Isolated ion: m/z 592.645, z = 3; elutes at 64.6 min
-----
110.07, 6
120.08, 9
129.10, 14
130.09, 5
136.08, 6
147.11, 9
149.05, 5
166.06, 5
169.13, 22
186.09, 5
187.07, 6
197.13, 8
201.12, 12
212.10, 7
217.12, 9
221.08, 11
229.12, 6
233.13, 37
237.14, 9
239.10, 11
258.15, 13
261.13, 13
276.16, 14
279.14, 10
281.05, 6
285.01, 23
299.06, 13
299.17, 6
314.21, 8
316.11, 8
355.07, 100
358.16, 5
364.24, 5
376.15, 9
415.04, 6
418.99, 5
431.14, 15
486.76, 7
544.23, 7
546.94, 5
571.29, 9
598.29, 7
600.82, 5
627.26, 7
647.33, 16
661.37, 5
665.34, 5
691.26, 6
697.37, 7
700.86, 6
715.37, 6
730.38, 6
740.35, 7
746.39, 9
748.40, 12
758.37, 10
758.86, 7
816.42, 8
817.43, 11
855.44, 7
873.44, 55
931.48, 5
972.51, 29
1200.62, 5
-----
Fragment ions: {"y1 +K": 147.11, "y2 +E": 276.16, "y5 +EEI": 647.33, "y6 +V": 746.39, "y7 +A": 817.43, "y8 +N": 931.48, "b2 +VH": 237.14, "b6": 661.37, "b7 +S": 748.40, "y1-H2O": 129.10, "y1-NH3": 130.09, "y2-H2O": 258.15, "b7-H2O": 730.38, "imm. H": 110.07}
Interpretation: VHPVLDSPNAVEEIEK
Match probability: 99%
Mods: none
Intensity explained: 19%
Bonds covered: 9 of 15
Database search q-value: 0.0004
Protein: ATP-dependent (S)-NAD(P)H-hydrate dehydratase (naxd, F1Q575)
Position in protein: 108-123
Stretches of unproven order: V1-H2, P3-D6, E12-I14

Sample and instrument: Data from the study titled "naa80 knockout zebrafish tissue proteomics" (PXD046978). Biological source: Danio rerio. Recorded for this sample: material: gut; genotype: wild type. The protease used was trypsin. Measured on Orbitrap Exploris 480 (HCD).